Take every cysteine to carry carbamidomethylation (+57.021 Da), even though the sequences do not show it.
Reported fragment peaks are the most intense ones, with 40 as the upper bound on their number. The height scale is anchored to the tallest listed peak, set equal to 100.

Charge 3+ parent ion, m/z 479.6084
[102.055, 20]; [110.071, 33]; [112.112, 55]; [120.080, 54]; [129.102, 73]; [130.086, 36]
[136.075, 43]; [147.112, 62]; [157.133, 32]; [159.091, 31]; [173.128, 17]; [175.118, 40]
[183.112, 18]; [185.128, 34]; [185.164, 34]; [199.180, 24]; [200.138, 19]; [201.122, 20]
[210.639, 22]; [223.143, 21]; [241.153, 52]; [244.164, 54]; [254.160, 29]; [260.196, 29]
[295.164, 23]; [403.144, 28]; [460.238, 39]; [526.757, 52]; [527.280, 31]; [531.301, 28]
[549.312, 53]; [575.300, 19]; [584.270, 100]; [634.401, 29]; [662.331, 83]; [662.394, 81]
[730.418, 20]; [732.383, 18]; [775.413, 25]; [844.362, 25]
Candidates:
1. PRPPTLLSADEIK (confident, 99%)
PTMs: none; Error: -0.1 ppm; Cleavages seen: 7 of 12; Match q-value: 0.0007
Peak identities:
immonium E 102.06
y1-H2O 129.10
y1-NH3 130.09
y1 147.11
b2 254.16
y2 260.20
internal-SADE 403.14
b5-H2O 531.30
b5 549.31
y5 575.30
a6 634.40
y6 662.33
b6 662.39
y7 775.41

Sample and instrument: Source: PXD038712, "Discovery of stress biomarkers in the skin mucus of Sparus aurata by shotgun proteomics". This sample is of Sparus aurata origin. Sample details: material: skin mucus; treatment: hypoxia. Protease: trypsin. For these measurements the instrument was Q Exactive.